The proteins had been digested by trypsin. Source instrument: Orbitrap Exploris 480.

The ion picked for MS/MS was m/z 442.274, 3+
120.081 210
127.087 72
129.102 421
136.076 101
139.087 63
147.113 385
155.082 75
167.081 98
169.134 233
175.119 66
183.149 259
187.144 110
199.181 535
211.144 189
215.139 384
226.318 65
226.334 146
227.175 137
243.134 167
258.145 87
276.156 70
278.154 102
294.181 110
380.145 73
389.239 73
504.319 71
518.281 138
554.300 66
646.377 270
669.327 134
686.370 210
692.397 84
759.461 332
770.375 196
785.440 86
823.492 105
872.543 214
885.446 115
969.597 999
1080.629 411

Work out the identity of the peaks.
mz,ion
147.113,y1 +K
276.156,y2 +E
389.239,y3 +L
518.281,y4 +E
646.377,y5 +K
759.461,y6 +L
872.543,y7 +L
969.597,y8 +P
227.175,b2 +LL
129.102,y1-H2O
258.145,y2-H2O
1080.629,y9-H2O
199.181,a2
183.149,int. PL-CO
211.144,int. PL
215.139,int. LE-CO
243.134,int. LE

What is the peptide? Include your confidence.
LLEPLLKELEK
Probability: 99%

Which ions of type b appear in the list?
b2.

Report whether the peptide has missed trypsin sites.
Yes; the enzyme missed 1, after K7.

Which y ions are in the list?
y1, y2, y3, y4, y5, y6, y7 and y8.

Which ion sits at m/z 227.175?
The ion b2 accounts for m/z 227.175: the first 2 residues (LL), charge 1+.